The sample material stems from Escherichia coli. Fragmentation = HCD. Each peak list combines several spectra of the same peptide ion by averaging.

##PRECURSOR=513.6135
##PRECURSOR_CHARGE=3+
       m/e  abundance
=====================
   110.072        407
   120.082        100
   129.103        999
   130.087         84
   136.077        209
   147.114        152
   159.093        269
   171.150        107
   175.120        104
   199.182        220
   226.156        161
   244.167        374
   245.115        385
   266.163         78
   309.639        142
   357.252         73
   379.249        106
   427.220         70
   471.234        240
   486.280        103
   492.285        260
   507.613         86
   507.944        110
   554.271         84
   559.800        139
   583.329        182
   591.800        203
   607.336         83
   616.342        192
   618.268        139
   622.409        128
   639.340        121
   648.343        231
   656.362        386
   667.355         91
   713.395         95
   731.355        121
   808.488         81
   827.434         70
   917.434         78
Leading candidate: RAENM[Oxidation]LWHKLPK
Certainty: very strong, 99%
Modified residues: oxidation on M5
Chemical formula: C69H111N21O17S
Source protein: Bifunctional aldehyde-alcohol dehydrogenase AdhE (adhE, P0A9Q7)
Location: 447-458
Residues the ladder does not order: R1-N4, H8-K9
Annotated peaks: 129.103 (y1-H2O) | 110.072 (imm. H) | 244.167 (y2) | 159.093 (imm. W) | 492.285 (prec-CH4SO^3+) | 471.234 (b4) | 648.343 (b10^2+) | 591.800 (b9^2+) | 226.156 (y2-H2O) | 147.114 (y1) | 309.639 (b5^2+) | 618.268 (b5) | 622.409 (y5) | 731.355 (b6) | 639.340 (b10-H2O^2+) | 507.944 (prec-NH3^3+) | 379.249 (int. HKL) | 667.355 (b6-CH4SO) | 507.613 (prec-H2O^3+) | 130.087 (y1-NH3) | 554.271 (b5-CH4SO) | 808.488 (y6) | 266.163 (int. HK) | 917.434 (b7) | 357.252 (y3)